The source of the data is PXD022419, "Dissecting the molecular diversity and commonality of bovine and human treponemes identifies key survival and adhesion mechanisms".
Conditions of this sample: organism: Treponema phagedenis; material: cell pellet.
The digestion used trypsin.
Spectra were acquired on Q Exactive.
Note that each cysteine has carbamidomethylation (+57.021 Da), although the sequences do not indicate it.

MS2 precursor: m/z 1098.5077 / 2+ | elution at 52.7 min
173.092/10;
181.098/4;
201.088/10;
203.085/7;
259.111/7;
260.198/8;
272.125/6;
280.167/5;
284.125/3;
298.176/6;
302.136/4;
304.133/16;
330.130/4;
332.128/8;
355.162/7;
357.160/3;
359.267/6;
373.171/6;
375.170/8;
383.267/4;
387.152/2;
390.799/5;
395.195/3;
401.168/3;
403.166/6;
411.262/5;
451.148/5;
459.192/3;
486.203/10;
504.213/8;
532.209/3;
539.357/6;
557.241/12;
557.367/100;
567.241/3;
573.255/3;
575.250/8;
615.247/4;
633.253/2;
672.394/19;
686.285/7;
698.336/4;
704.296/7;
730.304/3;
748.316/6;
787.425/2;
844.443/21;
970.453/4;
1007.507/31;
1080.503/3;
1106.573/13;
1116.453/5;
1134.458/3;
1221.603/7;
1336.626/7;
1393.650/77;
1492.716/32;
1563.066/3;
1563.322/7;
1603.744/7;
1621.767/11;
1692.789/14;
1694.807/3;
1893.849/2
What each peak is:
| m/z | ion |
|---|---|
| 173.092 | b2 |
| 201.088 | int. AE |
| 203.085 | int. AM |
| 260.198 | y2 |
| 272.125 | int. AEA |
| 280.167 | int. PTV-H2O |
| 298.176 | int. PTV |
| 304.133 | b3 |
| 330.130 | int. EAE |
| 332.128 | int. MAE |
| 357.160 | b4-H2O |
| 359.267 | y3 |
| 375.170 | b4 |
| 387.152 | int. VGDD |
| 401.168 | int. AEAE |
| 403.166 | int. AMAE |
| 411.262 | int. PTVI |
| 451.148 | int. YGDD |
| 486.203 | b5-H2O |
| 504.213 | b5 |
| 539.357 | y5-H2O |
| 557.241 | b6-H2O |
| 557.367 | y5 |
| 575.250 | b6 |
| 672.394 | y6 |
| 686.285 | b7-H2O |
| 704.296 | b7 |
| 787.425 | y7 |
| 844.443 | y8 |
| 1007.507 | y9 |
| 1106.573 | y10 |
| 1221.603 | y11 |
| 1336.626 | y12 |
| 1393.650 | y13 |
| 1492.716 | y14 |
| 1603.744 | y15-H2O |
| 1621.767 | y15 |
| 1692.789 | y16 |
First choice: TAMAEAEVGDDVYGDDPTVIK
Match probability: 0.99
Modified residues: none; Molecular formula: C93H146N22O37S; Monoisotopic mass: 2194.9940 Da; Matched intensity: 84%; Backbone bonds with an ion: 17 of 20